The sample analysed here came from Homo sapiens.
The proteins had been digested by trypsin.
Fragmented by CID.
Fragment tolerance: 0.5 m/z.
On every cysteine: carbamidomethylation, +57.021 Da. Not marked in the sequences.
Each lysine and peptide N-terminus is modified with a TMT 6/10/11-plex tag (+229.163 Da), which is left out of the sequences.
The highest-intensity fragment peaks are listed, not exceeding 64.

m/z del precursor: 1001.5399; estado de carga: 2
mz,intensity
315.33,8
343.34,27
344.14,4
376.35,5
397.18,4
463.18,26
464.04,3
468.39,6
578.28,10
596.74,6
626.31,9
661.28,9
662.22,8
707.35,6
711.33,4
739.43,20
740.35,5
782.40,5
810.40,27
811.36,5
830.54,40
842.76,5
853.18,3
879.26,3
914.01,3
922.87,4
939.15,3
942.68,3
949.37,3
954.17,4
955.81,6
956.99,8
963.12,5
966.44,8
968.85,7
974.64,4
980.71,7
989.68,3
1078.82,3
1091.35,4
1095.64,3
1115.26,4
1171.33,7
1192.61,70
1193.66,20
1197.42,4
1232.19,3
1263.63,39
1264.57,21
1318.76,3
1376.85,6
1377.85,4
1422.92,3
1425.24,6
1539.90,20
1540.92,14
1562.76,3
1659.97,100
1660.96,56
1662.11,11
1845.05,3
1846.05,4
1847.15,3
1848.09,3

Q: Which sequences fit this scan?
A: IPWIAPECVEDSK, 0.99

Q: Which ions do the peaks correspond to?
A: 315.33 (a1), 343.34 (b1), 376.35 (y1), 463.18 (y2), 464.04 (y2 iso1), 578.28 (y3), 596.74 (y8++), 626.31 (b3), 707.35 (y4), 711.33 (a4), 739.43 (b4), 740.35 (b4 iso1), 810.40 (b5), 811.36 (b5 iso1), 830.54 (y12++), 949.37 (y6-NH3), 966.44 (y6), 1095.64 (y7), 1192.61 (y8), 1193.66 (y8 iso1), 1263.63 (y9), 1264.57 (y9 iso1), 1376.85 (y10), 1377.85 (y10 iso1), 1539.90 (b11), 1540.92 (b11 iso1), 1562.76 (y11), 1659.97 (y12), 1660.96 (y12 iso1)

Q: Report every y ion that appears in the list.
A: y1, y2, y3, y4, y6, y7, y8, y9, y10, y11 and y12.

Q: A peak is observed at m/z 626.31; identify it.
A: The peak at m/z 626.31 is the ion b3, which here means the first 3 residues (IPW), charge 1+.